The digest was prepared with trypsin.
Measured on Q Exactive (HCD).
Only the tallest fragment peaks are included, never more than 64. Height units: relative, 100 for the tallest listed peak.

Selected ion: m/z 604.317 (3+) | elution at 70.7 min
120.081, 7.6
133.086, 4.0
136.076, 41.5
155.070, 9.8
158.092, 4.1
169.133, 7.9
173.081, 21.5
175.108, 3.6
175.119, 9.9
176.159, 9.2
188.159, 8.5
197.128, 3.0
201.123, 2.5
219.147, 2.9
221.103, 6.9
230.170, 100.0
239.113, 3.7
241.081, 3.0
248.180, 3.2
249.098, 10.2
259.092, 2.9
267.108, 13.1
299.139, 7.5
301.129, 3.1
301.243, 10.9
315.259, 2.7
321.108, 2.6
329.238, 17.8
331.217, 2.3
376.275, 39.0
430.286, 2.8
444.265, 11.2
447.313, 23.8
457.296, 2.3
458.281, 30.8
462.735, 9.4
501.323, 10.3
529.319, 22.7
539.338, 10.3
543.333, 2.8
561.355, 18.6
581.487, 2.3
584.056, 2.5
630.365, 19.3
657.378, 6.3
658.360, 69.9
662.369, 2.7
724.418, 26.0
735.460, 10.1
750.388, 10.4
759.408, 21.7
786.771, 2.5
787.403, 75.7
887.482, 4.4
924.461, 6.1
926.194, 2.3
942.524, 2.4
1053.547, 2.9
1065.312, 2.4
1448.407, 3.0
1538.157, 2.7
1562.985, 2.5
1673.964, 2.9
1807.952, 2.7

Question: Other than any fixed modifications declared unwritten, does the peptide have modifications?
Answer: Yes, modified as follows: a TMT 6/10/11-plex tag on the N-terminus and a TMT 6/10/11-plex tag on K11.

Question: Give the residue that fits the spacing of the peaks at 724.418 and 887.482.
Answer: They sit 163.064 apart, and that matches tyrosine (Y) (residue mass 163.063).

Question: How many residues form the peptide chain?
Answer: It has 11 residues.

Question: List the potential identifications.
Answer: (tmt)-VEAEEHYYNAK(tmt) (99%)

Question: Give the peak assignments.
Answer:
imm. Y	136.076
cleaved tag	230.170
int. EH-28	239.113
int. EE-18	241.081
int. EH-18	249.098
int. EE	259.092
int. EH	267.108
int. HY	301.129
a1	301.243
b1	329.238
y1	376.275
a2	430.286
y2	447.313
b2	458.281
b6^2	462.735
a3	501.323
b3	529.319
y3	561.355
a4	630.365
b4	658.360
y4	724.418
a5	759.408
b5	787.403
y5	887.482
b6	924.461

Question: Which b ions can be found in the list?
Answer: b1, b2, b3, b4, b5 and b6.

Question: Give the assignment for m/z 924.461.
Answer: m/z 924.461 is identified as b6, representing the first 6 residues (VEAEEH), charge 1+.

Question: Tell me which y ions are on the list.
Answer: y1, y2, y3, y4 and y5.